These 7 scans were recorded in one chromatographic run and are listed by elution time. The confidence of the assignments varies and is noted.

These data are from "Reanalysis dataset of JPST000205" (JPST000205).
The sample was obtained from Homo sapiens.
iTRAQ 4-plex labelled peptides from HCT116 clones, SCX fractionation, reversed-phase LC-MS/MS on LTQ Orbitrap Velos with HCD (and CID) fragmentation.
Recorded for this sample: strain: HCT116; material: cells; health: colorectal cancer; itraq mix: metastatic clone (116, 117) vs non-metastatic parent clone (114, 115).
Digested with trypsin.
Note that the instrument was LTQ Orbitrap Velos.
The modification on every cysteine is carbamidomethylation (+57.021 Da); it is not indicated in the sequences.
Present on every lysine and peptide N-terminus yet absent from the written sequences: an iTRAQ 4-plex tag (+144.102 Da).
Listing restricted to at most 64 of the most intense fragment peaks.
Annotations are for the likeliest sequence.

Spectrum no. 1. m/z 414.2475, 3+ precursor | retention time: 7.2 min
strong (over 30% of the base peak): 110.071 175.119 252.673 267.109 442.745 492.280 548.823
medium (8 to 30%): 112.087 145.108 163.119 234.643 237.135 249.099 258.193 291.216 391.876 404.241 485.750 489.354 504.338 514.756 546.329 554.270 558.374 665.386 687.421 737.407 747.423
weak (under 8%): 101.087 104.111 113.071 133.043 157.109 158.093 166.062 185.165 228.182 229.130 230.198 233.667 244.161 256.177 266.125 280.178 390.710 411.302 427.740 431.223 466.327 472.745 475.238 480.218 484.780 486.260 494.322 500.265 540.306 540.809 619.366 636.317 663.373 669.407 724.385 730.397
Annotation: y1 175.119 | y3 504.338 | y3^2 252.673 | y4 619.366 | y5 747.423 | y6^2 442.745 | y7^2 492.280 | b1 258.193 | b3 494.322 | b5 737.407 | y1-H2O 157.109 | y1-NH3 158.093 | y3-NH3^2 244.161 | y5-NH3 730.397 | a1 230.198 | a3 466.327 | VH internal 237.135 | HQ internal 266.125 | VHQD internal 480.218 | imm. H 110.071 | imm. R-NH3 112.087 | intact tag 145.108
Best hit: IVHQDGKR (favoured)

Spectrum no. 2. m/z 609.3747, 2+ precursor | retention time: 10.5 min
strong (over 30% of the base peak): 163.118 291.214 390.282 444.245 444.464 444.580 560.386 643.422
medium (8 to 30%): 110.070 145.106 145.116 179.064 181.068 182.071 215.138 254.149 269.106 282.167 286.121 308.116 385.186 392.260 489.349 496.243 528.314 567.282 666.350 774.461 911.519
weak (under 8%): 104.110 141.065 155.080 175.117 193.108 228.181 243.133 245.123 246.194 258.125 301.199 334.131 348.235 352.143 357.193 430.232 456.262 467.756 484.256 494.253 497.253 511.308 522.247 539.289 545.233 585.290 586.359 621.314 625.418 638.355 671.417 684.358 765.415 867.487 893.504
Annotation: -
Best hit: not identified

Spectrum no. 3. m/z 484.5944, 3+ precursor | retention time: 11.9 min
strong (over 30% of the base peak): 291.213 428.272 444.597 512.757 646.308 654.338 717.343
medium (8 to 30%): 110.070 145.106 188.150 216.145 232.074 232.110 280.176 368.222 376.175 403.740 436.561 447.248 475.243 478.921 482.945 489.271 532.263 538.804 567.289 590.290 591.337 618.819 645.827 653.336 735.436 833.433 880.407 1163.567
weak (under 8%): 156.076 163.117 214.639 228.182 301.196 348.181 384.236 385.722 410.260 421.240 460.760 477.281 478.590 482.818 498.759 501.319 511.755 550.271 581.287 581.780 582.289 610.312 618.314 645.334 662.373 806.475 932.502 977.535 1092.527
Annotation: -
Best hit: not identified

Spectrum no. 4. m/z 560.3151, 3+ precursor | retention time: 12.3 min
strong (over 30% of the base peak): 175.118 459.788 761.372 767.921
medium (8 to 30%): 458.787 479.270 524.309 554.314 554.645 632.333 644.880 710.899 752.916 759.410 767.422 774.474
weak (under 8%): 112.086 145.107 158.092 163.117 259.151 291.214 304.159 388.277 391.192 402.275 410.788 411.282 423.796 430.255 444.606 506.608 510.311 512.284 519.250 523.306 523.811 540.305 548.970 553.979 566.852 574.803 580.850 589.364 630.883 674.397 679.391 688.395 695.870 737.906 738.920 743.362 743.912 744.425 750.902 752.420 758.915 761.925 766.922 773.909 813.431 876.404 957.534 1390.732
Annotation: y1 175.118 | y2 304.159 | y3 391.192 | y4 519.250 | y5 632.333 | y6 761.372 | y7 876.404 | y8^2 574.803 | y9^2 710.899 | b1 259.151 | b3^2 402.275 | b4^2 459.788 | b5^2 524.309 | b6^2 580.850 | b7^2 644.880 | b8^2 688.395 | b9^2 752.916 | y1-NH3 158.092 | y6-H2O 743.362 | b8-H2O^2 679.391 | b9-H2O^2 743.912 | p-H2O^3 554.314 | p-NH3^3 554.645 | imm. R-NH3 112.086 | intact tag 145.107 | b9-H2O^2 13C 744.425
Best hit: NKKDELQSER (secure)

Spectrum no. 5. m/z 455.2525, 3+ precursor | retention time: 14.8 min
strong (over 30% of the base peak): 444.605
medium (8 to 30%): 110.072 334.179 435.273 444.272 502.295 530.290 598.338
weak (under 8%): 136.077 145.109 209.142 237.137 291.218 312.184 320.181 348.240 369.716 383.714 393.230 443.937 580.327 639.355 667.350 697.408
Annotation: y1 291.218 | y2 348.240 | y3 435.273 | y4 598.338 | y5 697.408 | b2 393.230 | b3 530.290 | b4 667.350 | b4^2 334.179 | b5^2 383.714 | y4-H2O 580.327 | a3 502.295 | a4 639.355 | HV-CO internal 209.142 | HV internal 237.137 | imm. H 110.072 | imm. Y 136.077 | intact tag 145.109
Best hit: TFHHVYSGK (secure)

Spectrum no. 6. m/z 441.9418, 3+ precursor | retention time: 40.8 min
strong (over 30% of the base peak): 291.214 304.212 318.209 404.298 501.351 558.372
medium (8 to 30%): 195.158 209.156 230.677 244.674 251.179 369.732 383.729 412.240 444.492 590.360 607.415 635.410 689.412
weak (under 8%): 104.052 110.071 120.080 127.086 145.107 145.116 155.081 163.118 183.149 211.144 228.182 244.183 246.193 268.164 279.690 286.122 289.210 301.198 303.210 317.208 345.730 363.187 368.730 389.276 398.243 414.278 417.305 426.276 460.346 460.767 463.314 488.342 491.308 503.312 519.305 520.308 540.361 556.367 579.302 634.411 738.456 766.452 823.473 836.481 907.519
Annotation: y1 291.214 | y2 404.298 | y3 501.351 | y3^2 251.179 | y4 558.372 | y4^2 279.690 | y5 689.412 | y6 836.481 | y7 907.519 | b1 417.305 | b1^2 209.156 | b2 488.342 | b2^2 244.674 | b3 635.410 | b3^2 318.209 | b4 766.452 | b4^2 383.729 | b5 823.473 | b5^2 412.240 | b6^2 460.767 | y4-H2O 540.361 | a2 460.346 | a3 607.415 | a4 738.456 | GP-CO internal 127.086 | GP internal 155.081 | PL-CO internal 183.149 | PL internal 211.144 | GPL internal 268.164 | MGP internal 286.122 | imm. M 104.052 | imm. F 120.080 | intact tag 145.107
Best hit: KAFMGPLK (secure)

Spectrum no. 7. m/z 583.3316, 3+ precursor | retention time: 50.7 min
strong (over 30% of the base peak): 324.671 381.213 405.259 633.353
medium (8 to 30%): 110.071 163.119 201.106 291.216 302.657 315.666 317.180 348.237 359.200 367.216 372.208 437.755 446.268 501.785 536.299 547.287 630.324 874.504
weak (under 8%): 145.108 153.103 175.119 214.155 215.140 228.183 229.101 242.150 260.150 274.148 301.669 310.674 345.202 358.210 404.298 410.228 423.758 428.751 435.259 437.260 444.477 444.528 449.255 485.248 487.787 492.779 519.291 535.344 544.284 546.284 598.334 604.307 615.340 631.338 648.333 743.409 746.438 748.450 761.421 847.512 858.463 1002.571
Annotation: y1 291.216 | y2 348.237 | y3 405.259 | y4 536.299 | y5 633.353 | y5^2 317.180 | y6 746.438 | b3 410.228 | b4 547.287 | b4^2 274.148 | b5 648.333 | b5^2 324.671 | b6 761.421 | b6^2 381.213 | b7 874.504 | b7^2 437.755 | b8 1002.571 | b8^2 501.785 | b5-H2O 630.324 | b5-H2O^2 315.666 | b6-H2O 743.409 | b6-H2O^2 372.208 | b7-H2O^2 428.751 | b8-H2O^2 492.779 | a4 519.291 | PM-CO internal 201.106 | LQ-CO internal 214.155 | TL internal 215.140 | PM internal 229.101 | LQ internal 242.150 | imm. H 110.071 | intact tag 145.108 | b5-H2O 13C 631.338
Best hit: HAGHTLLQIPMGGK (secure)